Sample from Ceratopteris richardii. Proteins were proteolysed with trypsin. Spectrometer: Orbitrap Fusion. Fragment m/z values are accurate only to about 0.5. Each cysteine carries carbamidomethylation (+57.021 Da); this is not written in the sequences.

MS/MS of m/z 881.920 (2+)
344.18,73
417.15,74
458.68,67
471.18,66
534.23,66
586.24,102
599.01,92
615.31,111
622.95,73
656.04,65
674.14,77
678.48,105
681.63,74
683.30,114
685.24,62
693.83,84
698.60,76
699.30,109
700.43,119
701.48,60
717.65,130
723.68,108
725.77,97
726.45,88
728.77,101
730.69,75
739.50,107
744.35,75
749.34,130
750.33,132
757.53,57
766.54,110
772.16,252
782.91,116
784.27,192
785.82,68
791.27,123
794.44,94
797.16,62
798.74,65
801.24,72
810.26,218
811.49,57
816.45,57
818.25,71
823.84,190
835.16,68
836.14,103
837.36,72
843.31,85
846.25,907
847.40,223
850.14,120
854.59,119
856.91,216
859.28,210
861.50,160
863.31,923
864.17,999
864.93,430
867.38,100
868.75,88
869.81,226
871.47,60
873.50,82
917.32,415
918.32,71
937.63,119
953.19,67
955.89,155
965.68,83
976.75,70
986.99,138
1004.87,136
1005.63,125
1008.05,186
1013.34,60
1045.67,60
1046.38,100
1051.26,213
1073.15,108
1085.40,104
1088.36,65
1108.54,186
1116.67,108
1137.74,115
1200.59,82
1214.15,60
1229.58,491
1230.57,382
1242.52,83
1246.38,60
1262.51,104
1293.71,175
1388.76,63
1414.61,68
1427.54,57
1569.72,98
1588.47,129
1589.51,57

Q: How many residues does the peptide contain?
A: The peptide has 16 residues.

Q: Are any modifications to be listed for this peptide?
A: Negative.

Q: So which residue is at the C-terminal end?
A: Arginine (R)

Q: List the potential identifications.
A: GYQNAPQSAPAPQFMR
Certainty: 99%

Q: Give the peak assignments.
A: {"b8": 846.25, "y11": 1229.58, "y8 or b9": 917.32, "y11 isotope": 1230.57, "b8 isotope": 847.40, "y6": 749.34, "y11++": 615.31, "b11": 1085.40, "a8": 818.25, "y13": 1414.61, "b5": 534.23}